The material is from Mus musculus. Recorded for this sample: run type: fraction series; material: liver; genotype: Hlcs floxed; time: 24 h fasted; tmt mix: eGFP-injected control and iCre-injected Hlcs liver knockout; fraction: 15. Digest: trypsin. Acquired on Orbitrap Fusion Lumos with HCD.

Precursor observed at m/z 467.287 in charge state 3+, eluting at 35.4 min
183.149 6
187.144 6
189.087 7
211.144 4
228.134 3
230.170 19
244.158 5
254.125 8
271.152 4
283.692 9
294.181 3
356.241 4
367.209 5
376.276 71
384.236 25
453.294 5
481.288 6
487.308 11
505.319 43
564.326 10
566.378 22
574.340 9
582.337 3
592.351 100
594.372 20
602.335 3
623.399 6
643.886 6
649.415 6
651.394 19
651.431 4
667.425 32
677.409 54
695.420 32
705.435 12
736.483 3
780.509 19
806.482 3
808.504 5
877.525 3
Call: LNRPLTLSEK(tmt) (near certain)
Modifications: a TMT 6/10/11-plex tag on K10; Chemical formula: C59[13C]4H111N16[15N]O18; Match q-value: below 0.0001; Source protein: Aconitate hydratase, mitochondrial (Aco2, Q99KI0); Measured neutral mass: 1398.839 Da
Explained peaks:
- 183.149: internal PL-CO
- 211.144: internal PL
- 228.134: b2
- 230.170: whole tag
- 244.158: y2-H2O 2+
- 271.152: internal NR
- 356.241: a3
- 367.209: b3-NH3
- 376.276: y1
- 384.236: b3
- 453.294: a4
- 481.288: b4
- 487.308: y2-H2O
- 505.319: y2
- 566.378: a5
- 574.340: y3-H2O
- 592.351: y3
- 594.372: b5
- 643.886: y9 2+
- 667.425: a6
- 677.409: b6-H2O
- 695.420: b6
- 705.435: y4
- 780.509: a7
- 806.482: y5
- 808.504: b7
- 877.525: b8-H2O